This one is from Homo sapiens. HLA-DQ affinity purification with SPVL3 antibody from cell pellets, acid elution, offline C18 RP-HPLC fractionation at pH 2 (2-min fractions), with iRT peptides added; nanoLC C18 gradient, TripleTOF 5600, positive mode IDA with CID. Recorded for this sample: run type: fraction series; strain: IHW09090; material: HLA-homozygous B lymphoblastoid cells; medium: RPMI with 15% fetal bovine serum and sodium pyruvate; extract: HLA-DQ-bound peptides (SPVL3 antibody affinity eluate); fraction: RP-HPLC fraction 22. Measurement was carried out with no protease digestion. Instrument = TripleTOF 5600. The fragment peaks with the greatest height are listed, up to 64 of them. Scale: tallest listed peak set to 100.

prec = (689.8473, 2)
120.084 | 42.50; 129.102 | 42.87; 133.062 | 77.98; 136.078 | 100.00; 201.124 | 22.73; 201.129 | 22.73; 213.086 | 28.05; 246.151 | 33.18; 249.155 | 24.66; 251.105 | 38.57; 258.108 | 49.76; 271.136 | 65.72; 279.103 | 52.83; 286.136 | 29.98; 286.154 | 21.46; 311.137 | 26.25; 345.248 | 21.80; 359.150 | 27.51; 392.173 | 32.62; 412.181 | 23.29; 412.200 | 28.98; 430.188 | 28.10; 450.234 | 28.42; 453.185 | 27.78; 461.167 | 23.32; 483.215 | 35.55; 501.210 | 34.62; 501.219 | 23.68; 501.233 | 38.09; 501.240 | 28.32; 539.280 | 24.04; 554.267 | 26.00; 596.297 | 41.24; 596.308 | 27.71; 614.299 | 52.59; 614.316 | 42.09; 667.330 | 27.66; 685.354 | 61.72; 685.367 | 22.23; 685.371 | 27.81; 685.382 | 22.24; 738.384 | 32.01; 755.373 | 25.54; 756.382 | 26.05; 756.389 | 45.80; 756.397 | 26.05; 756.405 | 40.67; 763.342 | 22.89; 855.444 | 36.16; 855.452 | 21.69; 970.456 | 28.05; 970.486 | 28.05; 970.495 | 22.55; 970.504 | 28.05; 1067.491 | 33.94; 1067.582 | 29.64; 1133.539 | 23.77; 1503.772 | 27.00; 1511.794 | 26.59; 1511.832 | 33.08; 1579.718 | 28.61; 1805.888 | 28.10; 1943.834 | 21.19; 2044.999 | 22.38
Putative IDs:
* TEQAALAAVDYIN (confidence 0.99)
Monoisotopic mass: 1377.6776 Da | Precursor error: +1.8 ppm | Bond coverage: 10 of 12 | Protein: Alpha-2-HS-glycoprotein (AHSG, P12763) | Protein positions: 37-49 | Species: Bos taurus | Neutral mass: 1377.680 Da | Order not fixed by the main ion series: T1-Q3
Matched peaks: 133.062 y1, 136.078 imm. Y, 213.086 b2-H2O, 359.150 b3, 412.181 b4-H2O, 430.188 b4, 483.215 b5-H2O, 501.233 b5, 596.308 b6-H2O, 614.316 b6, 667.330 b7-H2O, 685.354 b7, 738.384 b8-H2O, 756.389 b8, 855.452 b9, 970.486 b10, 1133.539 b11